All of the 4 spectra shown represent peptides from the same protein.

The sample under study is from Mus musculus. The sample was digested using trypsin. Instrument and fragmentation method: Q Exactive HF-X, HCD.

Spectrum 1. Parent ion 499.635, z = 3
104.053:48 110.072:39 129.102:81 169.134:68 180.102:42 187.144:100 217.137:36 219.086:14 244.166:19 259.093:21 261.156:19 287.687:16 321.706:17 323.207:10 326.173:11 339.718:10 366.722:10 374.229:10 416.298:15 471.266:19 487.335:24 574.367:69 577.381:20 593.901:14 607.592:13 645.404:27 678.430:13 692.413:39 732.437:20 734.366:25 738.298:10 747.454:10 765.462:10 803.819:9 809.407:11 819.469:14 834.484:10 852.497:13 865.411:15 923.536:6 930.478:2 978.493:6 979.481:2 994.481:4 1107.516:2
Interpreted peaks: 416.30 = y3+ +IRK, 487.34 = y4+ +A, 574.37 = y5+ +S, 287.69 = y5++, 645.40 = y6+ +A, 323.21 = y6++, 732.44 = y7+ +S, 366.72 = y7++, 819.47 = y8+ +S, 692.41 = y13++, 577.38 = b5+, 678.43 = b6+ +T, 339.72 = b6++, 765.46 = b7+ +S, 852.50 = b8+ +S, 923.54 = b9+ +A, 129.10 = y1-H2O+, 747.45 = b7-H2O+, 374.23 = b7-H2O++, 834.48 = b8-H2O+
Candidate: LPRPLTSSASAIRK - 99%

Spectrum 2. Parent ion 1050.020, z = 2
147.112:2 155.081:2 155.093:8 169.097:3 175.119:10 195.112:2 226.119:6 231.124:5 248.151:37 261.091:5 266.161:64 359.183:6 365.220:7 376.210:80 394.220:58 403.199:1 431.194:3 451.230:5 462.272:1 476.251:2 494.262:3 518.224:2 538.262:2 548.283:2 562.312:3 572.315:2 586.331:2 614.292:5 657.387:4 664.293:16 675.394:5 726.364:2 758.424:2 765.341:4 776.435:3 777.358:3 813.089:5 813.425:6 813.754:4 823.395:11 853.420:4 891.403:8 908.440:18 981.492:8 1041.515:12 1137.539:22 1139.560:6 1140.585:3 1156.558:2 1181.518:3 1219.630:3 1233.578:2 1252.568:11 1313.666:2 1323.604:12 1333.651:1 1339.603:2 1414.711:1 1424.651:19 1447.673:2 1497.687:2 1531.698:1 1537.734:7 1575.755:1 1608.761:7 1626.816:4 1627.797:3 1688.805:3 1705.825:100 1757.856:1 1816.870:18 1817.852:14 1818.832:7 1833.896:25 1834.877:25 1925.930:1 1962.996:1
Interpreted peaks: 175.12 = y1+ +R, 451.23 = y3+ +FE, 614.29 = y4+ +Y, 777.36 = y5+ +Y, 891.40 = y6+ +N, 1137.54 = y8+ +FV, 1252.57 = y9+ +D, 1323.60 = y10+ +A, 1424.65 = y11+ +T, 1537.73 = y12+ +L, 1608.76 = y13+ +A, 1705.83 = y14+ +P, 853.42 = y14++, 1833.90 = y15+ +Q, 981.49 = y16++ +K, 266.16 = b2+ +HK, 394.22 = b3+ +Q, 562.31 = b5+ +PA, 675.39 = b6+ +L, 776.44 = b7+ +T, 1688.81 = y14-NH3+, 1816.87 = y15-NH3+, 908.44 = y15-H2O++, 248.15 = b2-H2O+, 376.21 = b3-H2O+, 657.39 = b6-H2O+, 758.42 = b7-H2O+, 1041.52 = prec-NH3++, 169.10 = int(PA), 226.12 = int(QP)
Candidate: HKQPALTADFVNYYFER - 99%

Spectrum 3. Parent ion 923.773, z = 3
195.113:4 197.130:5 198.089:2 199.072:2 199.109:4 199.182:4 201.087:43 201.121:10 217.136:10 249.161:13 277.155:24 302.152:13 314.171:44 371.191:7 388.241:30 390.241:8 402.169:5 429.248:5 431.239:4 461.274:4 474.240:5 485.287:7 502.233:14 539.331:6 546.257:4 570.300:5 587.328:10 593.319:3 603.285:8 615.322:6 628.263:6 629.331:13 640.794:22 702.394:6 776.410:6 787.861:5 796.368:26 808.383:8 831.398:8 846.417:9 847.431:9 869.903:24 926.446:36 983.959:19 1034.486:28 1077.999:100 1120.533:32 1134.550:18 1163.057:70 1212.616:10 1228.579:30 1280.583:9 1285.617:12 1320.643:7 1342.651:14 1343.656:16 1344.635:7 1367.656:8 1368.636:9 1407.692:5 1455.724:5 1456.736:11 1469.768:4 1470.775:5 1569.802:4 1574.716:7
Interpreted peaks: 388.24 = y3+ +GRR, 1280.58 = y12+, 640.79 = y12++, 796.37 = y15++ +PVD, 869.90 = y16++ +F, 926.45 = y17++ +I, 983.96 = y18++ +D, 1034.49 = y19++ +T, 1078.00 = y20++ +S, 1134.55 = y21++ +I, 1163.06 = y22++ +G, 1228.58 = y23++ +M, 201.09 = b2+ +AE, 314.17 = b3+ +L, 502.23 = b5+ +MG, 615.32 = b6+ +I, 1574.72 = y15-NH3+, 787.86 = y15-NH3++, 474.24 = a5+, 197.13 = int(PV), 201.12 = int(IS), 302.15 = int(LMG)
Candidate: AELMGISTDIFPVDNSDTSSSVDGRR - 99%

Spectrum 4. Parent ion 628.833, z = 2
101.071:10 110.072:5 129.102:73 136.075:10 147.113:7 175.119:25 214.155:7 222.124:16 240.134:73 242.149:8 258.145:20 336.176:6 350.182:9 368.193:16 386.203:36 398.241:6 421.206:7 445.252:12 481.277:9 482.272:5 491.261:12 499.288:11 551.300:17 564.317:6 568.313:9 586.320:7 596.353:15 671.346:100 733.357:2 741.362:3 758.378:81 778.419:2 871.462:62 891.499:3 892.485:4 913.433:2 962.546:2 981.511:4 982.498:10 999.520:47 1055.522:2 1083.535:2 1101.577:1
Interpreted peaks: 175.12 = y1+ +R, 445.25 = y4+ +AQA, 671.35 = y6+ +PE, 336.18 = y6++, 758.38 = y7+ +S, 871.46 = y8+ +L, 999.52 = y9+ +Q, 564.32 = y10++ +K, 258.15 = b2+ +EK, 386.20 = b3+ +Q, 499.29 = b4+ +L, 586.32 = b5+ +S, 981.51 = y9-H2O+, 982.50 = y9-NH3+, 491.26 = y9-H2O++, 240.13 = b2-H2O+, 368.19 = b3-H2O+, 481.28 = b4-H2O+, 568.31 = b5-H2O+, 214.16 = int(QL-CO), 242.15 = int(QL), 101.07 = imm. Q
Candidate: EKQLSPEAQAR - 99%

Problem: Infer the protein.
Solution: PHD finger protein 14 (Phf14, Q9D4H9).

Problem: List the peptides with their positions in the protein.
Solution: EKQLSPEAQAR (519-529), LPRPLTSSASAIRK (558-571), AELMGISTDIFPVDNSDTSSSVDGRR (576-601), HKQPALTADFVNYYFER (603-619).

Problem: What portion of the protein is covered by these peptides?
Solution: Coverage = 68/941 residues = 7%.